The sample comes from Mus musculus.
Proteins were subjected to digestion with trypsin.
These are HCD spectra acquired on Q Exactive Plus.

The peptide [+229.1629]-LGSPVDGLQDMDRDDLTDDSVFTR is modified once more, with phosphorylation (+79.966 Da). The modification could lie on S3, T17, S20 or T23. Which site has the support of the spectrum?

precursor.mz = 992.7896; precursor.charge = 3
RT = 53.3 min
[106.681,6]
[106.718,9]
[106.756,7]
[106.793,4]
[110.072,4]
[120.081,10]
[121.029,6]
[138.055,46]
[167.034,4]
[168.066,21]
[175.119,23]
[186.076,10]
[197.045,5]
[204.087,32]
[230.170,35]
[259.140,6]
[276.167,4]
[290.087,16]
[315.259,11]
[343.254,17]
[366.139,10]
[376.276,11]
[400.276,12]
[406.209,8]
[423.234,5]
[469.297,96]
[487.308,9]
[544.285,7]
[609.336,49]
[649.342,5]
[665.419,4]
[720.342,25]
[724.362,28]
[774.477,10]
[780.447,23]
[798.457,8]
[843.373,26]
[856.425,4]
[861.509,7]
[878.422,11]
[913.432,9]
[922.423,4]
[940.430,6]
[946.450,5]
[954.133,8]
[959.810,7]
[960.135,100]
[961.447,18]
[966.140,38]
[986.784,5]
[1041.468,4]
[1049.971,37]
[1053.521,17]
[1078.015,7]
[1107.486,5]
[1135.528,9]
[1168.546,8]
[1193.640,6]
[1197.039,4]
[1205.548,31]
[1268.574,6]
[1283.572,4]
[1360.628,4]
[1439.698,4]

Judged by y14^2 at 843.373, y18^2 at 1049.971 and y21^2 at 1205.548, the fit is to S3 and not to T17. Ion evidence (y5 at 609.336, y18^2 at 1049.971 and y21^2 at 1205.548) fits S3, not S20. Judged by y5 at 609.336, y18^2 at 1049.971 and y21^2 at 1205.548, the fit is to S3 and not to T23. The modification lies on S3, hence [+229.1629]-LGS[+79.9663]PVDGLQDMDRDDLTDDSVFTR.

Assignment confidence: confident, 99%
Fragment assignments: 120.081 (immonium F); 175.119 (y1); 230.170 (cleaved tag); 259.140 (y2-17); 276.167 (y2); 315.259 (a1); 343.254 (b1); 400.276 (b2); 406.209 (y3-17); 423.234 (y3); 469.297 (b3-98); 609.336 (y5); 665.419 (b5-98); 720.342 (y12^2); 724.362 (y6); 780.447 (b6-98); 843.373 (y14^2); 878.422 (b6); 913.432 (b15-98^2); 922.423 (y8-18); 940.430 (y8); 960.135 (p-98^3); 986.784 (p-18^3); 1049.971 (y18^2); 1053.521 (y9); 1078.015 (b18-98^2); 1107.486 (y19^2); 1135.528 (b19-98^2); 1168.546 (y10); 1193.640 (b10-98); 1197.039 (y21-17^2); 1205.548 (y21^2); 1283.572 (y11)